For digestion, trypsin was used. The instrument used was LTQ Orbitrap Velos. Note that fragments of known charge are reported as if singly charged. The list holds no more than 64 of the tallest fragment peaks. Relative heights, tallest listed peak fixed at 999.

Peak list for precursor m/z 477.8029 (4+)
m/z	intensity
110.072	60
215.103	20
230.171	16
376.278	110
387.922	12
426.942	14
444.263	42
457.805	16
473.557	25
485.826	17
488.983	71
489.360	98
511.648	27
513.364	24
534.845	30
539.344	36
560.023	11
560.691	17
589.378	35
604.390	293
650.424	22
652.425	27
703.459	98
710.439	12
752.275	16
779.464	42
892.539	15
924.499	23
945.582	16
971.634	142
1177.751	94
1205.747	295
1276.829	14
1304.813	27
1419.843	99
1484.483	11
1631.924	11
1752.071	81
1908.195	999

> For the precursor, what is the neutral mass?
Take the m/z, subtract 1.00728, multiply what remains by 4, and you get 1907.182 Da.

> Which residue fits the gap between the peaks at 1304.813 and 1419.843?
The observed gap, 115.030, agrees with the residue mass of aspartate (D), 115.027.

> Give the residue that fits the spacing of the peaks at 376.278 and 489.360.
Gap: 113.082 | Match: leucine or isoleucine (L/I) | Residue mass: 113.084

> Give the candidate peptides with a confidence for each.
1) (tmt)-VDLK(tmt)GPHVDLK(tmt) [99%]

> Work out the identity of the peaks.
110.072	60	Imm-H
215.103	20	internal-VD
230.171	16	intact tag
376.278	110	y1
387.922	12	none
426.942	14	none
444.263	42	b2
457.805	16	b4^2
473.557	25	none
485.826	17	none
488.983	71	y9^3
489.360	98	y2
511.648	27	b10^3
513.364	24	none
534.845	30	b6^2
539.344	36	b3-H2O
560.023	11	none
560.691	17	none
589.378	35	none
604.390	293	y3
650.424	22	none
652.425	27	none
703.459	98	y4
710.439	12	none
752.275	16	none
779.464	42	none
892.539	15	none
924.499	23	none
945.582	16	none
971.634	142	b5
1177.751	94	a7
1205.747	295	b7
1276.829	14	a8
1304.813	27	b8
1419.843	99	b9
1484.483	11	none
1631.924	11	none
1752.071	81	none
1908.195	999	precursor

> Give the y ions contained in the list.
y1, y2, y3, y4 and y9.

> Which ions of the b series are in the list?
b2, b4, b5, b6, b7, b8, b9 and b10.

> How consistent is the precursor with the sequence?
Theory gives m/z 477.8026; the error is then +0.6 ppm.